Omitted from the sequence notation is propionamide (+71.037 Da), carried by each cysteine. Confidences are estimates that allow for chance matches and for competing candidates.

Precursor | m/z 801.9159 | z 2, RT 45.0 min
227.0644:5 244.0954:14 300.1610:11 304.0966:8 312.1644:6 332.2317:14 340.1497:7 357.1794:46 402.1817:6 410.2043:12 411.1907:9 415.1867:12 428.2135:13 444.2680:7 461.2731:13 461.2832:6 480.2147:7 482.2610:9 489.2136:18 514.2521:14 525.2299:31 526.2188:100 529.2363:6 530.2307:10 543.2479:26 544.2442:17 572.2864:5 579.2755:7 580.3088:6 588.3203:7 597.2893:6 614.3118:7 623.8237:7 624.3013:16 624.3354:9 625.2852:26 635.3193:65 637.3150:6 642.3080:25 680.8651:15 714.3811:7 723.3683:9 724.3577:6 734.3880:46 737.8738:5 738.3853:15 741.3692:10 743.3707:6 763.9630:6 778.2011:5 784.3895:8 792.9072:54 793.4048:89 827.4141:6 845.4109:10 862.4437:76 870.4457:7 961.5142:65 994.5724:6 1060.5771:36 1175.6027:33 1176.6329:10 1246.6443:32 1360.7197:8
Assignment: QDLADVVQVCEGKK (99%)
Elemental formula: C67H115N19O24S | Theoretical neutral mass: 1601.8083 Da | Share of listed intensity explained: 79% | Cleavages seen: 11 of 13 | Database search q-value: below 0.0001 | Protein's organism: Homo sapiens | Neutral mass: 1601.817 Da | Residues whose order the peaks leave open: G12-K14
Explained peaks: b5-NH3 (526.22), precursor-NH3(2+) (793.40), y7 (862.44), y5 (635.32), y8 (961.51), precursor-H2O(2+) (792.91), b3 (357.18), y6 (734.39), y9 (1060.58), y10 (1175.60), y11 (1246.64), b5-H2O (525.23), b5 (543.25), b6-NH3 (625.29), b6 (642.31), CEGK internal (489.21), b6-H2O (624.30), y3 (332.23), b2 (244.10), b4 (428.21), y4 (461.27), b4-H2O (410.20), b7 (741.37), y7-NH3 (845.41), b7-H2O (723.37), b4-NH3 (411.19), CE internal (304.10), b3-NH3 (340.15), a6 (614.31), y11(2+) (623.82), QVC internal (402.18), b7-NH3 (724.36), y13(2+) (737.87), b2-NH3 (227.06)

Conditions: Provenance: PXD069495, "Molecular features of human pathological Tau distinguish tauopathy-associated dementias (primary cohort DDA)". The sample was prepared from Homo sapiens. Sample details: material: cerebral cortex; clinical group: Alzheimer disease; extract: sarkosyl-insoluble fraction. Proteins were proteolysed with trypsin. Instrument = timsTOF Pro.